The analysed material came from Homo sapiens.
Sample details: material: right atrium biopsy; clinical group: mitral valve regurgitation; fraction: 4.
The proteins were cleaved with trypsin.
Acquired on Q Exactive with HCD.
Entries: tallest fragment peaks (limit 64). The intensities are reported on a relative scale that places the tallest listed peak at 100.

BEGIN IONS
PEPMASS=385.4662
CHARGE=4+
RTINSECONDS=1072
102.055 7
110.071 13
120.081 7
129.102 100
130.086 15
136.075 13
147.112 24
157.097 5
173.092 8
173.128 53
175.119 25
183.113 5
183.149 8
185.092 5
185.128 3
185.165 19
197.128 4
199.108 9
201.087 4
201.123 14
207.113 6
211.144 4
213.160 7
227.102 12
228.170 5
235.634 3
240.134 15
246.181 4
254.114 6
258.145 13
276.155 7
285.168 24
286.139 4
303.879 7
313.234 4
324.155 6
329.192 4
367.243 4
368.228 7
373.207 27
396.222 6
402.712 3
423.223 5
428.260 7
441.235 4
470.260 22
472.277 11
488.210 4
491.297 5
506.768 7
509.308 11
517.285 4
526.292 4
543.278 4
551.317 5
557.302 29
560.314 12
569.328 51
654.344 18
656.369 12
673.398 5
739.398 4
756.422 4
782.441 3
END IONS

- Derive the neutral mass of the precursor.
  Take the m/z, subtract 1.00728, multiply what remains by 4, and you get 1537.836 Da.

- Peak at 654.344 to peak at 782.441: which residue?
  For a gap of 128.097, the match is lysine (K), with residue mass 128.095.

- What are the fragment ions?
    102.055 a1
  129.102 y1-H2O
  130.086 y1-NH3
  147.112 y1
  199.108 b4-NH3^2+
  235.634 y4^2+
  258.145 a3
  276.155 y2
  286.139 b3
  324.155 int(PPE)
  373.207 y3
  396.222 b4-H2O
  470.260 y4
  472.277 int(KITE)
  506.768 y9^2+
  509.308 b5-H2O
  526.292 b10-H2O^2+
  654.344 y6
  739.398 b7-H2O
  782.441 y7

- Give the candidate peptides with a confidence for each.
  EGVKITEKPSPPEK
Confidence in the match: very high, 99%
Competing matches: none found